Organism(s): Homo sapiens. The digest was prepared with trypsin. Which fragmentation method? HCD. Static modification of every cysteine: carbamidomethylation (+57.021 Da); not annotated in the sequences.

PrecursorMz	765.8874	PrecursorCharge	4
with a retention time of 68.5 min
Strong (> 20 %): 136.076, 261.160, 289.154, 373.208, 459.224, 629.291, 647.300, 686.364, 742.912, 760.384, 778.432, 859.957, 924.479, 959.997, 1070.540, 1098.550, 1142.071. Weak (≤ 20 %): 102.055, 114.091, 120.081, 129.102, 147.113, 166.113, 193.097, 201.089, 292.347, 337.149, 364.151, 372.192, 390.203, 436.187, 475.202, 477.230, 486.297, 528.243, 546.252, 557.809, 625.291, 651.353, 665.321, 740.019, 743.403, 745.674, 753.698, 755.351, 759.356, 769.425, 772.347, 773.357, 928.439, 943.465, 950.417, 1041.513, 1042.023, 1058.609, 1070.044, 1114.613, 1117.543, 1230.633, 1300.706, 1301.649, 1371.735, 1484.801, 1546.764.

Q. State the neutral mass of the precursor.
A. M = (m/z − 1.00728) × 4 = 3059.520 Da.

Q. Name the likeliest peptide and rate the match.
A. (ac)-VFTSSTISGGYAEYALAADHTVYKLPEK
Est. probability: 0.99
Alternative assignments: none found

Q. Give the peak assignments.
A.
  136.076 imm. Y
  959.997 y17 2+
  373.208 y3
  924.479 y16 2+
  859.957 y15 2+
  1142.071 y21 2+
  647.300 b6-H2O
  760.384 b7-H2O
  261.160 a2
  778.432 y14 2+
  289.154 b2
  1098.550 y20 2+
  1070.540 y19 2+ M+1
  686.364 y12 2+
  742.912 y13 2+
  459.224 b4-H2O
  390.203 b3
  1042.023 y18 2+ M+1
  546.252 b5-H2O
  364.151 internal YAE
  1371.735 y12
  1070.044 y19 2+
  477.230 b4
  120.081 imm. F
  1041.513 y18 2+
  486.297 y4
  114.091 a1
  1484.801 y13
  201.089 internal AE
  665.321 b6
  1300.706 y11
  769.425 y14-H2O 2+
  129.102 y1-H2O
  1114.613 y9
  557.809 y9 2+
  102.055 imm. E
  147.113 y1
  372.192 b3-H2O

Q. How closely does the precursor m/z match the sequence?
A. The expected m/z is 765.8855, making the error +2.5 ppm.

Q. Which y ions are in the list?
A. y1, y3, y4, y9, y11, y12, y13, y14, y15, y16, y17, y18, y19, y20 and y21.